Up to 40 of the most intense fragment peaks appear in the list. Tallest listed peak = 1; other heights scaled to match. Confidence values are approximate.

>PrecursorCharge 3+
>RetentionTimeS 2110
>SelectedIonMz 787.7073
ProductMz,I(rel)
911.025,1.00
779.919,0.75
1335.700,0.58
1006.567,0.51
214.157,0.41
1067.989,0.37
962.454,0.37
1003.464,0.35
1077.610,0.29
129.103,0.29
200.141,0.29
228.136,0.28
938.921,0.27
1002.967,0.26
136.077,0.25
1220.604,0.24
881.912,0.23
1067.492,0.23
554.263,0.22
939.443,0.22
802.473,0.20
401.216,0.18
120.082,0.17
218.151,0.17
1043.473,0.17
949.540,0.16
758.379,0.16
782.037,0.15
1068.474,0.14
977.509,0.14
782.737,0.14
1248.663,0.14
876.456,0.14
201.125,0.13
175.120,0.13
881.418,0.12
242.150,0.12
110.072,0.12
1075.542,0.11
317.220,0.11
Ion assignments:
175.120 → y1 +R
401.216 → y3 +PE
758.379 → y6 +DEI
962.454 → y8 +GF
1075.542 → y9 +I
938.921 → y16++
1002.967 → y17++ +K
1067.492 → y18++ +E
228.136 → b2 +NL
200.141 → a2
782.037 → prec-NH3+++
120.082 → imm(F)
136.077 → imm(Y)
1003.464 → y17++ isotope
1067.989 → y18++ isotope
First choice: NLEKDGYNAMQIGFDEIPER with a sodium ion in place of a proton (+21.982 Da); the site is not settled
Probability correct: 40%
Measured neutral mass: 2360.100 Da

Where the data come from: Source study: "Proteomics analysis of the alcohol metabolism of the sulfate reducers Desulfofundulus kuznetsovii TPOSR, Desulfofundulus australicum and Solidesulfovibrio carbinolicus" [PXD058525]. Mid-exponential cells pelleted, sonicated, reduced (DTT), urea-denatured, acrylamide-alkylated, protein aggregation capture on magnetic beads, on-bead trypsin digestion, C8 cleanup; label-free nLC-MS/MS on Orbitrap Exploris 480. Conditions of this sample: material: cells; genotype: wild type; treatment: electron donor: methanol; dose: 20 mM; medium: sulfate basal medium with cobalt and vitamin B12; time: mid-exponential phase. Digestion of the proteins employed trypsin. Precursors were fragmented using HCD; instrument: Orbitrap Exploris 480.